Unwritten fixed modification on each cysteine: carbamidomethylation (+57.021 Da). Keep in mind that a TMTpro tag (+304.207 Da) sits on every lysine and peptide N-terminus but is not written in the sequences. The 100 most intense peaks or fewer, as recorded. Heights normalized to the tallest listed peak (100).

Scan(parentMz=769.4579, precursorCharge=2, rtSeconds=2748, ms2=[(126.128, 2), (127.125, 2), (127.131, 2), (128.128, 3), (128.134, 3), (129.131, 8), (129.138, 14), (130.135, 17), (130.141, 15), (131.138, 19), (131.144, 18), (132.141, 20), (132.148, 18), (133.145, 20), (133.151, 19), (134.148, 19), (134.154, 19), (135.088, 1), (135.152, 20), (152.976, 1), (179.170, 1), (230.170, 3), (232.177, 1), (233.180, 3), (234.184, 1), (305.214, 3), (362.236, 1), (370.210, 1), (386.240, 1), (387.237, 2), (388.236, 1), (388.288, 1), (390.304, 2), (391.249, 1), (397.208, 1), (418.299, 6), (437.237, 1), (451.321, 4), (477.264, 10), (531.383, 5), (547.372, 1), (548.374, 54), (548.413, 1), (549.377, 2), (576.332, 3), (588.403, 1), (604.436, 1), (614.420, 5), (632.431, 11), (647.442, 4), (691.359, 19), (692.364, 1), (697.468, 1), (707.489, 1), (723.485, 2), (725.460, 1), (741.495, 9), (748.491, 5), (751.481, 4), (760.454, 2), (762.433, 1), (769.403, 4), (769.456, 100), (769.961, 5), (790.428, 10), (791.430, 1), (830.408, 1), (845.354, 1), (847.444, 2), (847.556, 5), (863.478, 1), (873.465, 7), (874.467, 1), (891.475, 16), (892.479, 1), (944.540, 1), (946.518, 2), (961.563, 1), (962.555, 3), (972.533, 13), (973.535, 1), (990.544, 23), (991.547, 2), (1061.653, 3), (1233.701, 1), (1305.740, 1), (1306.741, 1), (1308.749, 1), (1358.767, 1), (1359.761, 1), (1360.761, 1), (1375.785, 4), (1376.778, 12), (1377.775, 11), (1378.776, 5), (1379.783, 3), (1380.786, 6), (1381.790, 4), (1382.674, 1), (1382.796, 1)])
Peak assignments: 451.321 -> y1 +K | 548.374 -> y2 +P | 647.442 -> y3 +V | 748.491 -> y4 +T | 847.556 -> y5 +V | 1061.653 -> y7 +VD | 362.236 -> b1 +G | 477.264 -> b2 +D | 576.332 -> b3 +V | 691.359 -> b4 +D | 790.428 -> b5 +V | 891.475 -> b6 +T | 990.544 -> b7 +V | 873.465 -> b6-H2O | 972.533 -> b7-H2O | 762.433 -> a5 | 863.478 -> a6 | 962.555 -> a7 | 760.454 -> prec-H2O^2 | 769.456 -> prec^2 | 305.214 -> whole tag | 126.128 -> tag reporter | 127.125 -> tag reporter | 127.131 -> tag reporter | 128.128 -> tag reporter | 128.134 -> tag reporter | 129.131 -> tag reporter | 129.138 -> tag reporter | 130.135 -> tag reporter | 130.141 -> tag reporter | 131.138 -> tag reporter | 131.144 -> tag reporter | 132.141 -> tag reporter | 132.148 -> tag reporter | 133.145 -> tag reporter | 133.151 -> tag reporter | 134.148 -> tag reporter | 134.154 -> tag reporter | 135.152 -> tag reporter | 549.377 -> y2 M+1 | 692.364 -> b4 M+1 | 769.961 -> prec^2 M+1 | 791.430 -> b5 M+1 | 874.467 -> b6-H2O M+1 | 892.479 -> b6 M+1 | 973.535 -> b7-H2O M+1 | 991.547 -> b7 M+1
Ranked matches: {"GDVDVTVPK": "near certain"}
Molecular formula: C56[13C]14H118N12[15N]4O21
Precursor mass error: +0.3 ppm
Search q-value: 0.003
Organism: Mus musculus

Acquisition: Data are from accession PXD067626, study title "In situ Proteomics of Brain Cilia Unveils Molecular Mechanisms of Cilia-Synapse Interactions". The sample originates from Mus musculus. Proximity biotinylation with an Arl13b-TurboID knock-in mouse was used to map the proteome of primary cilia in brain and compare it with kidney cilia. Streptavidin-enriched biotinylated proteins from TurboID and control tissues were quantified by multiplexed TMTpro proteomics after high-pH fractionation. The sample was digested using trypsin. Ions fragmented via HCD.